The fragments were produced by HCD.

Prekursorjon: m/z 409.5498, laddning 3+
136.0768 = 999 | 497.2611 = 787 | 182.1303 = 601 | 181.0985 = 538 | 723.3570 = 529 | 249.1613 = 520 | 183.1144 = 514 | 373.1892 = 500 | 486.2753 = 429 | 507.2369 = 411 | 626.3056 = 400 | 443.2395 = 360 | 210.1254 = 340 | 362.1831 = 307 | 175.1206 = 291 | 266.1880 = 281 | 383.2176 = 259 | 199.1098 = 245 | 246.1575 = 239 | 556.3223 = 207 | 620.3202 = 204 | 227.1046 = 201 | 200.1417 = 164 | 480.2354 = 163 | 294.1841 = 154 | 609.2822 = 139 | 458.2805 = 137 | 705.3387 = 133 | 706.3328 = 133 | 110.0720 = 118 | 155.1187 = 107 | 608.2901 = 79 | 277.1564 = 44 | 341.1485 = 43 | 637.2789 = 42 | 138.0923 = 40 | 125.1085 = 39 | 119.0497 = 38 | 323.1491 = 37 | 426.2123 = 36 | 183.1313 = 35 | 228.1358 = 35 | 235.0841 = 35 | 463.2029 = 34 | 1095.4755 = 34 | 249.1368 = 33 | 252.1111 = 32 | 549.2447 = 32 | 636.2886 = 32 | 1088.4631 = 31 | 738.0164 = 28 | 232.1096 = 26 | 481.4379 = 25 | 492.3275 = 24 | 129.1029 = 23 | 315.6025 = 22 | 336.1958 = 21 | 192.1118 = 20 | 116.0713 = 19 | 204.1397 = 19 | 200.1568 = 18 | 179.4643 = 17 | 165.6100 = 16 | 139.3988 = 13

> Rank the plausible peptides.
- QVYLPENHAR: 99%

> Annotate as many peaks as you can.
110.0720 H immonium; 136.0768 Y immonium; 175.1206 y1; 192.1118 y3^2+; 199.1098 internal PE-28; 200.1417 a2; 210.1254 b2-18; 227.1046 internal PE; 228.1358 b2; 246.1575 y2; 249.1368 y4^2+; 249.1613 internal YL-28; 252.1111 internal NH; 277.1564 internal YL; 323.1491 internal NHA; 341.1485 internal PEN; 362.1831 y6^2+; 373.1892 b3-18; 383.2176 y3; 480.2354 y4-17; 486.2753 b4-18; 497.2611 y4; 549.2447 internal PENHA; 608.2901 y5-18; 609.2822 y5-17; 626.3056 y5; 706.3328 y6-17; 723.3570 y6